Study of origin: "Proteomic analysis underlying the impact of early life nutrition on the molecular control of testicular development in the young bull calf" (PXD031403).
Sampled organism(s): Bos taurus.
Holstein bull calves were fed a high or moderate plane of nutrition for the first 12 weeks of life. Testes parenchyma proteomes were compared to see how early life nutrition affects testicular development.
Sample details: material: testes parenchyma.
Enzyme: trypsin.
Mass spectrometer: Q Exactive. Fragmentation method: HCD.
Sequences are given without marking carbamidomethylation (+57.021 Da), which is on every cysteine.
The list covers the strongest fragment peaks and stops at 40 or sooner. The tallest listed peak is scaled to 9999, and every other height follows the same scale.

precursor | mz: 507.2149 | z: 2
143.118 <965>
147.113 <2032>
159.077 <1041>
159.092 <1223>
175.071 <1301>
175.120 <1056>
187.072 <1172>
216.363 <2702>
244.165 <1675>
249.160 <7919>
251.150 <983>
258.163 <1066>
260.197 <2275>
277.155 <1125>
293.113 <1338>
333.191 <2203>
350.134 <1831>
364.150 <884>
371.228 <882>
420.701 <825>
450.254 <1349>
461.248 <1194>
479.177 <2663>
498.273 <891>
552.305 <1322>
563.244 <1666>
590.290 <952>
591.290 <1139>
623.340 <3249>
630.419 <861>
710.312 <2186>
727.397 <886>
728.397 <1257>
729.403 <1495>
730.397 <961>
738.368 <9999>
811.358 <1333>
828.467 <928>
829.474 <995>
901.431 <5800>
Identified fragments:
147.113: y1
159.092: imm. W
175.071: a2
333.191: y2
563.244: y4
710.312: y5
811.358: y6
Putative IDs: {"DSTFDDWK": 0.99}
Modifications: none
Formula: C45H60N10O17
Cleavages seen: 5 of 7
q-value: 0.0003
Organism: Bos taurus
Likely also present: LYDAYELK [z=2] - y2 260.197, b2 277.155, y4 552.305, y5 623.340, y6 738.368, y7 901.431